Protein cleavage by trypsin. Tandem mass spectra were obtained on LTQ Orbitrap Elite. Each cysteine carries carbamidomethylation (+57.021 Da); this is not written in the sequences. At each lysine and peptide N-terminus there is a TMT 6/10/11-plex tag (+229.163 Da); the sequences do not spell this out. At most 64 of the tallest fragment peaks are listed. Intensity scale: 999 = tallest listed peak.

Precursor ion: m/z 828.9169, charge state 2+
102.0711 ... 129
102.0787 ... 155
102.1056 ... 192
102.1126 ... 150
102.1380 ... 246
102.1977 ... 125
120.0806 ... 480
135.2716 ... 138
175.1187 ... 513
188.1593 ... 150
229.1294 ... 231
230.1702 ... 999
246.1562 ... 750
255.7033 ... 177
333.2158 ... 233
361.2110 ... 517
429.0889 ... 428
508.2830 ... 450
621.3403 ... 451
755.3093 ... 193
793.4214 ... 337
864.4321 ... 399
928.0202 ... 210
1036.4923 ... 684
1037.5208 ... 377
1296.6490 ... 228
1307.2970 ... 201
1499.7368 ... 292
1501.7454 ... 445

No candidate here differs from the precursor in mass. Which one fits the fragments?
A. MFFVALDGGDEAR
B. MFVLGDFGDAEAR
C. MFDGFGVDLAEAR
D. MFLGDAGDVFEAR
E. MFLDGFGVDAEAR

(D)

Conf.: 99%
Matched peaks: 230.17: intact tag, 246.16: y2, 1036.49: b8, 361.21: b1, 175.12: y1, 120.08: Imm-F, 621.34: y5, 508.28: b2, 864.43: b6, 793.42: b5, 333.22: a1, 229.13: y2-NH3